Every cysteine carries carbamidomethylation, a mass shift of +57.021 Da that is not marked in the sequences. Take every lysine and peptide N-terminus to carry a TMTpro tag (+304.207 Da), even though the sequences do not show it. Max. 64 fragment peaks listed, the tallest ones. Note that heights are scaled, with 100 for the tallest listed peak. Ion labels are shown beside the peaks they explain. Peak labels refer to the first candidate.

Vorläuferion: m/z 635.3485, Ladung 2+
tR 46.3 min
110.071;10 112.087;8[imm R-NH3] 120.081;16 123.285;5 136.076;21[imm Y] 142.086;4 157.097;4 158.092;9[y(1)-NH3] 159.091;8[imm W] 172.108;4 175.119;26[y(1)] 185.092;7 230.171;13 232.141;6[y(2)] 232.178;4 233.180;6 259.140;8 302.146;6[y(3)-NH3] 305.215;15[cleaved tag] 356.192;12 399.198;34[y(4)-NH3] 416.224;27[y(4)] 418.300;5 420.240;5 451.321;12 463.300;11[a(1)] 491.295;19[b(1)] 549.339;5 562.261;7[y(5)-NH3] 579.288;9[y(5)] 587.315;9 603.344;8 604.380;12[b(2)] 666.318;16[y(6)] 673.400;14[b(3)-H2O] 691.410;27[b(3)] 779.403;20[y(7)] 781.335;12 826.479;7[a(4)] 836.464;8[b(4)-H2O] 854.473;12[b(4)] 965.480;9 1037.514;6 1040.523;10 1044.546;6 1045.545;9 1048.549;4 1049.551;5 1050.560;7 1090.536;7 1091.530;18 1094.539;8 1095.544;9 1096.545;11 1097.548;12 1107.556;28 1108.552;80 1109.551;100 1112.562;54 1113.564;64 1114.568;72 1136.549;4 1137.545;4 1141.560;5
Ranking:
- WLSYPSGR - 0.99
Chemical formula: C53[13C]7H89N13[15N]2O15
Monoisotopic mass: 1268.6838 Da
Protein match: Probable E3 ubiquitin-protein ligase HERC4 (HERC4, Q5GLZ8)
Residues: 410-417
Species: Homo sapiens
Observed mass: 1268.682 Da
Order not shown by the fragments: P5-S6

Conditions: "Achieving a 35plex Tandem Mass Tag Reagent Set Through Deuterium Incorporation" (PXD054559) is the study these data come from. The origin of the sample is Homo sapiens. The sample: material: cells. Digestion was done with trypsin. The fragments were produced by HCD.